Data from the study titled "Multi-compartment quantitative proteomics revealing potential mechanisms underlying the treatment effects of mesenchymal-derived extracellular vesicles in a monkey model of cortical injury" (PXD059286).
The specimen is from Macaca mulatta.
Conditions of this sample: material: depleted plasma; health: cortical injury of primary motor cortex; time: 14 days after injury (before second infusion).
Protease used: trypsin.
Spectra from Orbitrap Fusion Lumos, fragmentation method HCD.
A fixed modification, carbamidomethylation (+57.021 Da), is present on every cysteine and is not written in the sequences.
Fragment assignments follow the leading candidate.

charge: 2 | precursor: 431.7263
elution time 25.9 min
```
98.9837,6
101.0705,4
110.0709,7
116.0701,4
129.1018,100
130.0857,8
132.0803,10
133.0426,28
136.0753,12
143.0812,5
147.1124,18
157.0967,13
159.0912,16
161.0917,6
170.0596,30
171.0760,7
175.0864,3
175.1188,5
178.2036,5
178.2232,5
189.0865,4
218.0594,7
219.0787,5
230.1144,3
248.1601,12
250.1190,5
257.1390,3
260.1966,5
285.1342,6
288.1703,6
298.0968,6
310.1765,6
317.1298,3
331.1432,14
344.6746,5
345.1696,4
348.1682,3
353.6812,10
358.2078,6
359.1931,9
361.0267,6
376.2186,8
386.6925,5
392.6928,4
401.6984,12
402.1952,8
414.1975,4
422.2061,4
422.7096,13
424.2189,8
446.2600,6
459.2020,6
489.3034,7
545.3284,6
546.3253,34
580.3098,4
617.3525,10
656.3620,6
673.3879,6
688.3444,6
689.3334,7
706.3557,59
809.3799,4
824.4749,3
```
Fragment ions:
147.1124 → y1+ +K
248.1601 → y2+ +T
376.2186 → y3+ +Q
489.3034 → y4+ +L
546.3253 → y5+ +G
706.3557 → y6+ +C
353.6812 → y6++
157.0967 → b2+ +GV
317.1298 → b3+ +C
130.0857 → y1-NH3+
358.2078 → y3-H2O+
359.1931 → y3-NH3+
688.3444 → y6-H2O+
689.3334 → y6-NH3+
344.6746 → y6-H2O++
345.1696 → y6-NH3++
129.1018 → a2+
218.0594 → CG internal
230.1144 → QT internal
331.1432 → CGL internal
459.2020 → CGLQ internal
101.0705 → immonium Q
133.0426 → immonium C(cam)
Proposed sequence: GVCGLQTK (confidence 0.99)
PTMs: only the fixed ones
Elemental formula: C35H63N11O12S
Share of listed intensity explained: 57%
Bond coverage: 6 of 7
Observed mass: 861.438 Da
Residues whose order the peaks leave open: G1-V2